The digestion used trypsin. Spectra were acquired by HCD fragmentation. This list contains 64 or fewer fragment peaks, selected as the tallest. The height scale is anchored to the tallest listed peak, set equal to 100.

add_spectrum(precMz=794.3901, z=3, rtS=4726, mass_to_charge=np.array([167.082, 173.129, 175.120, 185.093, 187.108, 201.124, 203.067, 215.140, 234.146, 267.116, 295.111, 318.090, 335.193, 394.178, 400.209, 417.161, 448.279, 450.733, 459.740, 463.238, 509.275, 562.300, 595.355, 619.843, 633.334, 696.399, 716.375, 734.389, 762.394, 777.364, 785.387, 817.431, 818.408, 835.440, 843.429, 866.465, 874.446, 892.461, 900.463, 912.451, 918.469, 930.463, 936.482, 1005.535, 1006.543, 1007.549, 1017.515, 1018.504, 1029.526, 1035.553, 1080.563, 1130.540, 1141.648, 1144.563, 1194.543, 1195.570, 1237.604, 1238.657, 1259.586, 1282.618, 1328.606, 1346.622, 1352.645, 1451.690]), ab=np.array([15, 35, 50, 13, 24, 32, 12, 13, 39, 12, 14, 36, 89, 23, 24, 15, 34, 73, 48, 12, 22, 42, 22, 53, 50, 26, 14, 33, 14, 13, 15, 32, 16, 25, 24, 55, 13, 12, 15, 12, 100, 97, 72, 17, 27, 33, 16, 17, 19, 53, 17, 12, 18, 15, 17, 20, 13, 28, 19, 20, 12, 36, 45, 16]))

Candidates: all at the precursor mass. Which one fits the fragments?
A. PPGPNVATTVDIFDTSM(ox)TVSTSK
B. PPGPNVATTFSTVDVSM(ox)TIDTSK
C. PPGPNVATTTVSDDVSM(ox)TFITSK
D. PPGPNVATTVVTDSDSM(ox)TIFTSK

Option C.

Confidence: 99%
Peak identities:
234.146 y2
335.193 y3
448.279 y4
595.355 y5
696.399 y6
843.429 y7
930.463 y8
1029.526 y9
1144.563 y10
1259.586 y11
1346.622 y12
463.238 b5
562.300 b6
633.334 b7
734.389 b8
835.440 b9
936.482 b10
1035.553 b11
1237.604 b13
1352.645 b14
1451.690 b15
866.465 y8-CH4SO
912.451 y8-H2O
1080.563 y10-CH4SO
1282.618 y12-CH4SO
1328.606 y12-H2O
716.375 b8-H2O
817.431 b9-H2O
818.408 b9-NH3
918.469 b10-H2O
1018.504 b11-NH3
173.129 internal TV-CO
187.108 internal VS
201.124 internal TV
203.067 internal SD
215.140 internal IT
417.161 internal VSDD